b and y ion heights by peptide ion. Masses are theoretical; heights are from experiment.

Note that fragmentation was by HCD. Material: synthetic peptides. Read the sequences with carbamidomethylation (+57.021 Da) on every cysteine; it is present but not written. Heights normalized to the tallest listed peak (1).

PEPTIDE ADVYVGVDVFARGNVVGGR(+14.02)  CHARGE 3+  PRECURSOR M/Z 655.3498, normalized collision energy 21
708.889, 1.00 [y14++];
758.423, 0.50 [y15++];
839.955, 0.42 [y16++];
548.271, 0.17 [b5];
286.140, 0.14 [b3];
449.203, 0.13 [b4];
630.844, 0.12 [y12++];
680.378, 0.09 [y13++];
889.489, 0.06 [y17++];
523.796, 0.03 [y10++];
573.331, 0.03 [y11++];
605.293, 0.03 [b6];
187.071, 0.02 [b2];
402.246, 0.02 [y4];
414.744, 0.02 [y8++];
450.262, 0.02 [y9++];
704.361, 0.02 [b7];
672.379, 0.01 [y7];
781.902, 0.01 [b15++];
831.436, 0.01 [b16++]

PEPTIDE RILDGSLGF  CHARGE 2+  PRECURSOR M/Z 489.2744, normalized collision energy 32
166.086, 1.00 [y1];
642.357, 0.70 [b6];
223.108, 0.66 [y2];
812.462, 0.56 [b8];
755.441, 0.47 [b7];
498.303, 0.24 [b4];
555.325, 0.09 [b5];
383.277, 0.04 [b3];
270.192, 0.02 [b2];
336.192, 0.02 [y3]

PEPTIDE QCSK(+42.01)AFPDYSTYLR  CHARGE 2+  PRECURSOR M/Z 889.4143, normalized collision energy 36
1014.489, 1.00 [y8];
802.409, 0.74 [y6];
1161.557, 0.41 [y9];
1232.595, 0.34 [y10];
175.119, 0.20 [y1];
1489.732, 0.16 [y12];
289.096, 0.11 [b2];
376.129, 0.11 [b3];
639.346, 0.10 [y5];
917.436, 0.10 [y7];
1402.700, 0.08 [y11];
451.266, 0.05 [y3];
288.203, 0.04 [y2];
552.314, 0.04 [y4];
507.748, 0.01 [y8++]

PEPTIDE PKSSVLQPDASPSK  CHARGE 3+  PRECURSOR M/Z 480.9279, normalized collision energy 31
701.346, 1.00 [y7];
351.177, 0.35 [y7++];
331.198, 0.27 [y3];
489.267, 0.17 [y5];
612.372, 0.15 [b6];
499.287, 0.14 [b5];
604.294, 0.13 [y6];
740.430, 0.08 [b7];
418.230, 0.07 [y4];
226.155, 0.05 [b2];
306.689, 0.04 [b6++];
313.187, 0.04 [b3];
370.719, 0.04 [b7++];
147.113, 0.03 [y1];
234.145, 0.02 [y2];
400.219, 0.02 [b4];
829.405, 0.02 [y8]

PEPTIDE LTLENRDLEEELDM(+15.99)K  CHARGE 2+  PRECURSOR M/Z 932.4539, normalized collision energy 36
294.148, 1.00 [y2];
1342.649, 0.63 [b11];
1570.760, 0.51 [b13];
1084.563, 0.45 [b9];
842.437, 0.42 [b7];
1213.606, 0.39 [b10];
147.113, 0.34 [y1];
215.139, 0.29 [b2];
409.175, 0.19 [y3];
955.521, 0.17 [b8];
727.410, 0.12 [b6];
1455.733, 0.12 [b12];
671.828, 0.09 [b11++];
522.259, 0.05 [y4];
651.302, 0.05 [y5];
825.388, 0.05 [y13++];
607.307, 0.04 [b10++]

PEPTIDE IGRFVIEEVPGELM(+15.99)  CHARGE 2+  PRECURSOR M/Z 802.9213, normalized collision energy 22
562.254, 1.00 [y5];
1043.588, 0.74 [b9];
279.137, 0.15 [y2];
166.053, 0.09 [y1];
663.856, 0.08 [b12++];
1326.705, 0.08 [b12];
720.398, 0.07 [b13++];
944.520, 0.07 [b8];
661.323, 0.06 [y6];
686.435, 0.06 [b6];
1439.789, 0.05 [b13];
573.351, 0.03 [b5];
815.477, 0.03 [b7];
919.408, 0.03 [y8];
1032.492, 0.02 [y9];
465.201, 0.01 [y4];
522.298, 0.01 [b9++];
790.365, 0.01 [y7];
1197.663, 0.01 [b11]

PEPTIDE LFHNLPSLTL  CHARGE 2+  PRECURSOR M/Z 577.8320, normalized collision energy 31
233.150, 1.00 [y2];
625.346, 0.98 [b5];
512.262, 0.55 [b4];
809.430, 0.34 [b7];
132.102, 0.32 [y1];
922.515, 0.32 [b8];
398.219, 0.25 [b3];
894.504, 0.18 [y8];
405.219, 0.13 [b7++];
447.756, 0.13 [y8++];
530.318, 0.10 [y5];
1023.562, 0.09 [b9];
722.398, 0.08 [b6]

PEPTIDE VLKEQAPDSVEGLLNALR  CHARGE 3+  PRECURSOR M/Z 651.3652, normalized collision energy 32
756.473, 1.00 [y7];
885.515, 0.82 [y8];
586.367, 0.70 [y5];
473.283, 0.58 [y4];
669.393, 0.26 [b6];
699.451, 0.19 [y6];
175.119, 0.16 [y1];
968.505, 0.16 [b9];
359.240, 0.13 [y3];
213.160, 0.12 [b2];
598.356, 0.08 [b5];
1067.573, 0.08 [b10];
288.203, 0.07 [y2];
484.756, 0.07 [b9++];
870.468, 0.06 [y16++];
1071.616, 0.06 [y10];
1253.637, 0.06 [b12];
642.351, 0.05 [y12++];
881.473, 0.05 [b8];
627.322, 0.04 [b12++];
293.687, 0.03 [y5++];
470.297, 0.03 [b4];
534.290, 0.03 [b10++];
1186.643, 0.03 [y11];
1283.695, 0.03 [y12];
441.240, 0.02 [b8++];
598.812, 0.02 [b11++];
1196.616, 0.02 [b11];
1366.721, 0.02 [b13];
341.255, 0.01 [b3];
350.229, 0.01 [y6++];
677.870, 0.01 [y13++];
927.010, 0.01 [y17++]

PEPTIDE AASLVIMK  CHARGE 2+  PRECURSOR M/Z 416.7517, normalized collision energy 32
278.153, 1.00 [y2];
690.422, 0.83 [y6];
143.081, 0.76 [b2];
391.237, 0.71 [y3];
490.306, 0.59 [y4];
147.113, 0.55 [y1];
603.390, 0.21 [y5];
761.459, 0.21 [y7];
230.114, 0.14 [b3];
343.198, 0.03 [b4];
442.266, 0.01 [b5]

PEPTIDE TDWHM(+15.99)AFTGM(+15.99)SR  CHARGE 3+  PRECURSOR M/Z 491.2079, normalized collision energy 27
567.255, 1.00 [y5];
466.208, 0.63 [y4];
628.271, 0.47 [y10++];
217.082, 0.30 [b2];
758.293, 0.30 [b6];
685.784, 0.27 [y11++];
535.231, 0.24 [y9++];
714.324, 0.18 [y6];
284.131, 0.14 [y5++];
379.650, 0.14 [b6++];
785.361, 0.10 [y7];
932.396, 0.10 [y8];
409.186, 0.08 [y3];
344.131, 0.07 [b5++];
453.184, 0.07 [b7++];
905.361, 0.07 [b7];
262.151, 0.06 [y2];
540.220, 0.05 [b4];
687.255, 0.05 [b5];
175.119, 0.03 [y1];
233.608, 0.03 [y4++];
357.666, 0.03 [y6++];
205.097, 0.01 [y3++];
403.161, 0.01 [b3];
466.702, 0.01 [y8++]

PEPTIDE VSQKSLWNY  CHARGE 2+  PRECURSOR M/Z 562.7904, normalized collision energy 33
182.081, 1.00 [y1];
296.124, 0.57 [y2];
643.377, 0.51 [b6];
187.108, 0.49 [b2];
1025.505, 0.43 [y8];
810.414, 0.39 [y6];
829.457, 0.38 [b7];
530.293, 0.20 [b5];
938.473, 0.18 [y7];
443.261, 0.16 [b4];
943.500, 0.16 [b8];
472.253, 0.10 [b8++];
315.166, 0.09 [b3];
482.203, 0.09 [y3];
513.256, 0.04 [y8++];
415.232, 0.03 [b7++]